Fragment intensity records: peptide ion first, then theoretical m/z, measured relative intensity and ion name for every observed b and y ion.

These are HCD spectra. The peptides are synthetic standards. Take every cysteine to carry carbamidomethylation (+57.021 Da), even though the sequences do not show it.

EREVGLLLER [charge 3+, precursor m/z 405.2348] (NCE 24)
175.119:0.109 = y(1)
209.126:0.055 = y(3)^2
265.668:0.158 = y(4)^2
286.145:0.040 = b(5)^2
286.151:0.040 = b(2)
304.162:0.262 = y(2)
322.211:0.012 = y(5)^2
342.687:0.019 = b(6)^2
399.229:0.039 = b(7)^2
415.194:0.060 = b(3)
417.246:1.000 = y(3)
514.262:0.042 = b(4)
530.330:0.654 = y(4)
571.283:0.600 = b(5)
643.414:0.046 = y(5)
684.367:0.807 = b(6)
700.435:0.050 = y(6)
797.452:0.128 = b(7)

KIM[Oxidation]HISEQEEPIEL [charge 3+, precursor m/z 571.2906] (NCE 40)
132.102:1.000 = y(1)
195.114:0.032 = b(3)^2
242.186:0.043 = b(2)
261.145:0.077 = y(2)
320.186:0.021 = b(5)^2
363.702:0.097 = b(6)^2
389.222:0.048 = b(3)
428.223:0.140 = b(7)^2
492.253:0.490 = b(8)^2
526.281:0.183 = b(4)
556.774:0.337 = b(9)^2
621.295:0.211 = b(10)^2
639.365:0.314 = b(5)
669.822:0.038 = b(11)^2
726.397:0.076 = b(6)
855.439:0.183 = b(7)
857.425:0.024 = y(7)
983.498:0.100 = b(8)
1112.541:0.069 = b(9)
1241.583:0.063 = b(10)

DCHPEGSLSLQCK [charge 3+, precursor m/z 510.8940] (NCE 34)
147.113:1.000 = y(1)
274.647:0.026 = y(4)^2
276.065:0.044 = b(2)
307.143:0.528 = y(2)
318.163:0.047 = y(5)^2
320.113:0.020 = b(5)^2
348.624:0.020 = b(6)^2
374.705:0.025 = y(6)^2
392.140:0.046 = b(7)^2
413.124:0.377 = b(3)
435.202:0.281 = y(3)
548.286:0.317 = y(4)
635.318:0.716 = y(5)
639.219:0.061 = b(5)
696.241:0.088 = b(6)
748.402:0.068 = y(6)
783.273:0.297 = b(7)
892.456:0.048 = y(8)
896.357:0.041 = b(8)
983.389:0.028 = b(9)

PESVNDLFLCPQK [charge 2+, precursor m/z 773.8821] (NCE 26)
147.113:0.120 = y(1)
227.103:0.720 = b(2)
275.171:0.047 = y(2)
314.135:0.350 = b(3)
372.224:1.000 = y(3)
413.203:0.227 = b(4)
527.246:0.113 = b(5)
532.255:0.666 = y(4)
642.273:0.318 = b(6)
645.339:0.397 = y(5)
660.834:0.035 = y(11)^2
725.356:0.044 = y(12)^2
755.357:0.143 = b(7)
792.407:0.636 = y(6)
902.425:0.114 = b(8)
905.491:0.382 = y(7)
1015.509:0.144 = b(9)
1020.518:0.281 = y(8)
1134.561:0.708 = y(9)
1175.540:0.139 = b(10)
1233.630:0.161 = y(10)
1320.662:0.725 = y(11)
1400.651:0.033 = b(12)
1449.704:0.118 = y(12)